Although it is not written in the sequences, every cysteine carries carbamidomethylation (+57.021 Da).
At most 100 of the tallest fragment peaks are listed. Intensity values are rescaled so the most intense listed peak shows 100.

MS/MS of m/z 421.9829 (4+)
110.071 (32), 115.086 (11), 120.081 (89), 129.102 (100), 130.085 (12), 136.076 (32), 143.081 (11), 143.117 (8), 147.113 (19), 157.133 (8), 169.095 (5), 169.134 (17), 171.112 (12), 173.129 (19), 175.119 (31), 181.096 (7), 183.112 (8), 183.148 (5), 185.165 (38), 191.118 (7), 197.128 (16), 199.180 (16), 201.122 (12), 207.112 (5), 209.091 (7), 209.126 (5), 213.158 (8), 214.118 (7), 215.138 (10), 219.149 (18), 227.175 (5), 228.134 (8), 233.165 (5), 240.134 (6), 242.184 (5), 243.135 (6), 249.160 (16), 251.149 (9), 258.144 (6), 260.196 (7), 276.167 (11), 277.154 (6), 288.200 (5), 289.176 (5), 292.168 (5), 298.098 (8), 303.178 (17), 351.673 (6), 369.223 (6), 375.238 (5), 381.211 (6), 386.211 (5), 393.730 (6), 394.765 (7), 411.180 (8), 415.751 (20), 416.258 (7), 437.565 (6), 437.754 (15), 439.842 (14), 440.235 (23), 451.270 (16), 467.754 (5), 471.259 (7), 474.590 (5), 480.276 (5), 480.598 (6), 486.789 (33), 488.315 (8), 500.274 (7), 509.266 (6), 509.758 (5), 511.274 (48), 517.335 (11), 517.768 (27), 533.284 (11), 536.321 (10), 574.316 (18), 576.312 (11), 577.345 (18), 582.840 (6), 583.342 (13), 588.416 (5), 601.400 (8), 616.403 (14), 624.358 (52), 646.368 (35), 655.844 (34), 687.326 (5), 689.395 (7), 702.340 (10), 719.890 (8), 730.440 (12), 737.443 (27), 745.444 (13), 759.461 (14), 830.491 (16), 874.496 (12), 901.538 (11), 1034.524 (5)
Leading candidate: VFKYLCHLLAHQR (confident)
Intensity explained: 37% | Bonds covered: 11 of 12
Interpreted peaks: 175.119 [y1], 303.178 [y2], 440.235 [y3], 511.274 [y4], 624.358 [y5], 737.443 [y6], 369.223 [y6++], 874.496 [y7], 437.754 [y7++], 292.168 [y7+++], 1034.524 [y8], 517.768 [y8++], 574.316 [y9++], 655.844 [y10++], 437.565 [y10+++], 719.890 [y11++], 375.238 [b3], 219.149 [a2], 411.180 [int. LCH], 110.071 [Imm-H], 120.081 [Imm-F], 136.076 [Imm-Y]

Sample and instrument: Sample details: run type: standard. The fragments were produced by HCD. Material: synthetic peptides.